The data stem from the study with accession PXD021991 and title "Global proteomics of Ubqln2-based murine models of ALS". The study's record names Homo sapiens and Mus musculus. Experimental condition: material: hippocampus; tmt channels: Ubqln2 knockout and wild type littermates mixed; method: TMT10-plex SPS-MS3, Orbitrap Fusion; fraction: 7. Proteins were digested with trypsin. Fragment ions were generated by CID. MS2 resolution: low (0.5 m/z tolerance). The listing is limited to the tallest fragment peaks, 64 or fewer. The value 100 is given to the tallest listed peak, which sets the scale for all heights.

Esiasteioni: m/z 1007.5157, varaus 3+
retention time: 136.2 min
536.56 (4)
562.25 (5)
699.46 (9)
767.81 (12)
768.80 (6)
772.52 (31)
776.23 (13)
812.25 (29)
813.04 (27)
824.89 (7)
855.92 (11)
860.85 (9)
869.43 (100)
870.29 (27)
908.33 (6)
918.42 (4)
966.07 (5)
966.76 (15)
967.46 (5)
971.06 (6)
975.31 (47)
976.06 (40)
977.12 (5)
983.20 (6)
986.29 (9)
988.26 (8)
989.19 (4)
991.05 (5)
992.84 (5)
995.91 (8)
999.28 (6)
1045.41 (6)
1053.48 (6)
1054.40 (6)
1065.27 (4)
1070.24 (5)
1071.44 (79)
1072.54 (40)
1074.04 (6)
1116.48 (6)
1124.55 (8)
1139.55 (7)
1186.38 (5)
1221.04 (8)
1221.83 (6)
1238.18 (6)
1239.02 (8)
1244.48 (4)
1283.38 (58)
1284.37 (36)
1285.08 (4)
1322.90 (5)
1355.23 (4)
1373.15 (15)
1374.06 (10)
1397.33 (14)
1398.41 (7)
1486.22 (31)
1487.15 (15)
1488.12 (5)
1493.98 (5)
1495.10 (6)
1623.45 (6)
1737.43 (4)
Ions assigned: [(562.25, "y3 +GEK[+229.1629]"), (772.52, "y5 +PL"), (1071.44, "y8 +PTT"), (1186.38, "y9 +D"), (1283.38, "y10 +P"), (1397.33, "y11 +N"), (699.46, "y11^2"), (767.81, "y12^2 +H"), (976.06, "y16^2"), (983.20, "b7"), (1070.24, "b8 +S"), (1244.48, "b10 +SS"), (1623.45, "b13 +EIH"), (812.25, "b13^2"), (869.43, "b14^2 +N"), (975.31, "b16^2 +PD"), (1322.90, "b23^2"), (1053.48, "y8-H2O"), (1054.40, "y8-NH3"), (1139.55, "b9-H2O"), (1221.04, "b21-H2O^2"), (860.85, "b14-NH3^2 or b14-H2O^2"), (1072.54, "y8+i"), (1284.37, "y10+i"), (1398.41, "y11+i")]
Top hit: [+229.1629]-SMTSSFLSSSEIHNPDPTTPLGEK[+229.1629] (firm, 99%)
Mods: a TMT 6/10/11-plex tag on the N-terminus and a TMT 6/10/11-plex tag on K24
Theoretical neutral mass: 3019.5214 Da
Share of listed intensity explained: 63%
Taxon: Mus musculus
Measured neutral mass: 3019.525 Da
Residues the ladder does not order: S1-L7, E11-I12, P17-T19, P20-L21, G22-E23